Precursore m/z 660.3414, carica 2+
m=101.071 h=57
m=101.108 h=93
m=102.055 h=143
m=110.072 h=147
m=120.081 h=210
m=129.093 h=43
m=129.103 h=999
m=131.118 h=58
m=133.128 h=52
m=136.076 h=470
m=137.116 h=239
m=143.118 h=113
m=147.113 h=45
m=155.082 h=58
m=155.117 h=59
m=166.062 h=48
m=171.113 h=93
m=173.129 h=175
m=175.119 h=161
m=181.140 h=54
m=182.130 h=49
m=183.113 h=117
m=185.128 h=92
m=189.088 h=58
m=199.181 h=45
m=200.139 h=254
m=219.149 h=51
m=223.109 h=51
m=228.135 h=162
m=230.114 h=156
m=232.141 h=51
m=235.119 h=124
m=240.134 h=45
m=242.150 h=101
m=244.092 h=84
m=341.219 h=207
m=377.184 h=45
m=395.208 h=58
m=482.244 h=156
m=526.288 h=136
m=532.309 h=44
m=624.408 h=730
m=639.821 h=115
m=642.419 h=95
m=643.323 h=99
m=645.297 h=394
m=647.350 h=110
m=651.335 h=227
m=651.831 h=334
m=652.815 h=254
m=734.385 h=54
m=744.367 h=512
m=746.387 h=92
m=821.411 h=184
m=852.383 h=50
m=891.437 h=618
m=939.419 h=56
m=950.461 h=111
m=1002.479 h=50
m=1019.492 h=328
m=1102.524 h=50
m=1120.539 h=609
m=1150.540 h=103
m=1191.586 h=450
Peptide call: KATQFVYSYGR 99%
Mass error: +1.0 ppm; Explained intensity: 51%; Bond coverage: 10 of 10; Protein's organism: Homo sapiens
Labelled peaks: y7 at 891.437; y9 at 1120.539; y6 at 744.367; immonium Y at 136.076; y10 at 1191.586; y5 at 645.297; p-NH3++ at 651.831; y8 at 1019.492; b2 at 200.139; p-H2O++ at 651.335; immonium F at 120.081; b7-NH3 at 821.411; y1 at 175.119; y4 at 482.244; int. TQ at 230.114; b2-NH3 at 183.113; a1 at 101.108; y3 at 395.208; immonium Q at 101.071; y2 at 232.141; y9-H2O at 1102.524; y8-NH3 at 1002.479; b2-H2O at 182.130; int. TQF at 377.184

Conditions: Organism: Homo sapiens. Recorded for this sample: extract: whole proteome; method: triplex SILAC (light/medium/heavy), basic reversed-phase fractionation, Q Exactive; silac mix: light DMSO, medium lenalidomide 1 uM, heavy lenalidomide 10 uM; fraction: 07. The digestion used trypsin. Frag. method: HCD.